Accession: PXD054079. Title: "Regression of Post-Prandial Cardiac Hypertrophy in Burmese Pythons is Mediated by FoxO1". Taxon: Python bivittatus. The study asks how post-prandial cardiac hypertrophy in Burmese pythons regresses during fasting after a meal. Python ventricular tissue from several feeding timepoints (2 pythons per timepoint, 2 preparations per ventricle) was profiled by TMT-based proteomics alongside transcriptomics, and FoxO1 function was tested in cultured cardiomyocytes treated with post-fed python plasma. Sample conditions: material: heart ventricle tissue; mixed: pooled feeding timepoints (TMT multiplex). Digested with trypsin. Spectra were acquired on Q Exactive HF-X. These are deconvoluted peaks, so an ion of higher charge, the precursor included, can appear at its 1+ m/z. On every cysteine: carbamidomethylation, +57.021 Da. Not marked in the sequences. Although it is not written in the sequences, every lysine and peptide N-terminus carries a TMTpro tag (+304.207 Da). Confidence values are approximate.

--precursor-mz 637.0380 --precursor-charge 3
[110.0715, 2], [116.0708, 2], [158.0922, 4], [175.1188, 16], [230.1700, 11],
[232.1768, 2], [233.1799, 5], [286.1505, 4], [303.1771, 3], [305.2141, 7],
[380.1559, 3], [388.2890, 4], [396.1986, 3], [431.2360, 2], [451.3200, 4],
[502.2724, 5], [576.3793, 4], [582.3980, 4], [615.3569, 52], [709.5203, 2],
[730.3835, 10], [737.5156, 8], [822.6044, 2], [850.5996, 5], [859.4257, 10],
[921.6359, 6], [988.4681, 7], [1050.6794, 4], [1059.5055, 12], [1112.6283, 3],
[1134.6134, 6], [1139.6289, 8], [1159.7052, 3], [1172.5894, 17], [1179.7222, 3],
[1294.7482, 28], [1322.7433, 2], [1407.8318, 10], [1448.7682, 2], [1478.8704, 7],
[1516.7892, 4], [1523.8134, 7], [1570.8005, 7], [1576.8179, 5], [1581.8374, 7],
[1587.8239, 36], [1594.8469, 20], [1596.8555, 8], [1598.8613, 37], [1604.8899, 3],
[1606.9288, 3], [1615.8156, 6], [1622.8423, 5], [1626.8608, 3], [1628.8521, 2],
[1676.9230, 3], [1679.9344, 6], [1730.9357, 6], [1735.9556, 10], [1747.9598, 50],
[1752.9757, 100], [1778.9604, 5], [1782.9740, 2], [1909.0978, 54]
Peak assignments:
175.1188: y1
303.1771: y2
431.2360: y3
502.2724: y4
615.3569: y5
730.3835: y6
859.4257: y7
988.4681: y8
1059.5055: y9
1172.5894: y10
737.5156: b1
850.5996: b2
921.6359: b3
1050.6794: b4
1179.7222: b5
1294.7482: b6
1407.8318: b7
1478.8704: b8
1606.9288: b9
158.0922: y1-NH3
286.1505: y2-NH3
709.5203: a1
822.6044: a2
1909.0978: precursor
305.2141: cleaved tag
Best candidate: KLAEEDLAQQR [0.99]
Mods: only the fixed ones
Theoretical neutral mass: 1908.0926 Da
Precursor error: -0.2 ppm
Backbone bonds with an ion: 10 of 10
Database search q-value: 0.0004
Species: Python bivittatus
Neutral mass: 1908.092 Da
Order not fixed by the main ion series: none